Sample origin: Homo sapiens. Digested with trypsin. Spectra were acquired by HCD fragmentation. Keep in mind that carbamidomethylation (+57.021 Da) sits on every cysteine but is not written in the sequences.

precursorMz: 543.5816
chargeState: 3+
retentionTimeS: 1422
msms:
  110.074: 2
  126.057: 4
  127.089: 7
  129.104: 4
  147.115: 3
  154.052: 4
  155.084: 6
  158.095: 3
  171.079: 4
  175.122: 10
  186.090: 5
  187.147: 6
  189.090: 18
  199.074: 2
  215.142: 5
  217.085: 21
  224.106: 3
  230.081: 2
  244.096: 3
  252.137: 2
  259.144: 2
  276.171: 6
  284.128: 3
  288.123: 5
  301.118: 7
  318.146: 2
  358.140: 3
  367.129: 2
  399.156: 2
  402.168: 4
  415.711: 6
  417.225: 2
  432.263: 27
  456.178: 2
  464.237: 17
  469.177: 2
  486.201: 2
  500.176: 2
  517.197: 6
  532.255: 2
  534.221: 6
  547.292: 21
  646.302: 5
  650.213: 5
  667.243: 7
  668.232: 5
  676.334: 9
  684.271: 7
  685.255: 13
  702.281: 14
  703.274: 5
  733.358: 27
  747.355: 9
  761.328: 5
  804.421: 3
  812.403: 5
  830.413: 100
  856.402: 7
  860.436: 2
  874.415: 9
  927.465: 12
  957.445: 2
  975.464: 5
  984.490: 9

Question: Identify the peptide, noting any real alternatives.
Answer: SEANDQGPPGEDGVTR (very high, 99%)

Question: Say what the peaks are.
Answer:
- 830.413: y8
- 432.263: y4
- 733.358: y7
- 547.292: y5
- 217.085: b2
- 189.090: a2
- 464.237: y9^2
- 702.281: b7
- 685.255: b7-NH3
- 927.465: y9
- 175.122: y1
- 676.334: y6
- 984.490: y10
- 301.118: internal-AND
- 684.271: b7-H2O
- 127.089: internal-GP-CO
- 276.171: y2
- 155.084: internal-GP
- 517.197: b5
- 415.711: y8^2
- 812.403: y8-H2O
- 186.090: internal-AN
- 288.123: b3
- 402.168: b4
- 284.128: internal-PGE
- 244.096: internal-DQ
- 358.140: internal-NDQ
- 158.095: y1-NH3
- 230.081: internal-ND
- 399.156: internal-PGED
- 259.144: y2-NH3
- 199.074: b2-H2O
- 456.178: internal-PGEDG
- 252.137: internal-GPP